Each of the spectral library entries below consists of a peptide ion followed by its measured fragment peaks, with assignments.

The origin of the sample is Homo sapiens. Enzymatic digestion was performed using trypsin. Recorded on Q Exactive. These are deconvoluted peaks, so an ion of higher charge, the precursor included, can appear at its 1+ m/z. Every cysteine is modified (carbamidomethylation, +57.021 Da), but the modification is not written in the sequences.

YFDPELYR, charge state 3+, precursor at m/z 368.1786
102.055 257 immonium E
106.032 531
107.049 14
107.459 14
110.072 124
111.092 26
112.087 29 immonium R-NH3
115.087 26
116.071 21
117.057 20
118.065 30
120.081 111 immonium F
129.066 66
129.102 552
130.050 41
130.065 999
130.086 20
132.081 373
135.584 133
136.076 630 immonium Y
139.086 232
144.081 30
144.097 69
147.113 35
149.581 29
151.086 20
153.101 20
156.113 122
158.093 89 y_1-NH3
159.092 437
159.112 45
159.873 17
160.076 17
167.081 95
169.076 17
169.097 20
170.046 17
170.060 395
175.119 310 y_1
187.086 66
191.099 33
195.077 217
197.132 16
204.113 25
206.091 23
212.103 31
213.086 150
226.119 26
230.114 29
231.096 19
241.082 110
261.156 85
270.160 61
283.143 93 a_2
298.120 50
298.155 86
299.617 21
306.111 26
311.137 24 b_2
314.180 45
321.156 71 y_2-NH3
324.119 23
338.181 564 y_2
378.687 19
392.685 22
396.696 24 y_6²⁺
401.197 21
424.218 82
443.208 34
449.550 24
451.267 133 y_3
455.221 21
507.241 23
507.730 94
516.244 69
516.736 122
517.230 26
538.240 17
562.300 246 y_4-H2O
571.287 31
572.285 35
580.308 97 y_4
590.296 139
601.758 15
639.581 17
645.336 34
646.322 83
663.343 47
667.293 60
740.437 17
774.380 23 y_6-H2O
792.383 91 y_6
903.426 146
921.430 76 y_7-H2O
1032.452 67
1049.457 19
Reliability: firm, 99%